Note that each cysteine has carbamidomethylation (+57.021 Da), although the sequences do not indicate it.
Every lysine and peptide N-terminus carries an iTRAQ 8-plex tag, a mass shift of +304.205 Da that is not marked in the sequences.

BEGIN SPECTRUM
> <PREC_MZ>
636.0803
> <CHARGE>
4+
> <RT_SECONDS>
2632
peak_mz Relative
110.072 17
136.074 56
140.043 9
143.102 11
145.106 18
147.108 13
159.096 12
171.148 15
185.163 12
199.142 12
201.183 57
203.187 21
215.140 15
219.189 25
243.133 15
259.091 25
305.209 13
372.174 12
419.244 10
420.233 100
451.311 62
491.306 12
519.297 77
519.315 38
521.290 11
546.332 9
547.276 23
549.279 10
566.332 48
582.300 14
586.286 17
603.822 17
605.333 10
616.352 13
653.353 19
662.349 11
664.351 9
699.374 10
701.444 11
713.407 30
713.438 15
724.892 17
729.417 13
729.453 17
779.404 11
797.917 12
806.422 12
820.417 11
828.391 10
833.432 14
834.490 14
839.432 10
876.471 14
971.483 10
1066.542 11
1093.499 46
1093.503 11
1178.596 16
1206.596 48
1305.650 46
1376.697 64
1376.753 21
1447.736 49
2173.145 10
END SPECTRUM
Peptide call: MEREENLVAAFAYFDK
Estimated confidence: 0.99
Mods: only the fixed ones
Elemental formula: C101[13C]14H177N27[15N]2O33S
Calculated mass: 2540.3195 Da
Precursor error: -10.8 ppm
Cleavages seen: 10 of 15
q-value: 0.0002
Peak identities: 451.31 (y1); 566.33 (y2); 713.41 (y3); 876.47 (y4); 724.89 (y10++); 1093.50 (b6); 547.28 (b6++); 1206.60 (b7); 1305.65 (b8); 653.35 (b8++); 1376.70 (b9); 1447.74 (b10); 797.92 (b11++); 833.43 (b12++); 136.07 (immonium Y); 305.21 (tag ion)

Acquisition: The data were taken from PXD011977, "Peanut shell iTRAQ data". The sample originates from Arachis hypogaea. Sample details: run type: fraction series; material: shell; extract: high-pH reversed-phase peptide fraction; itraq channels: mixed treatment conditions. Proteins were cut into peptides with trypsin. Instrument = TripleTOF 5600.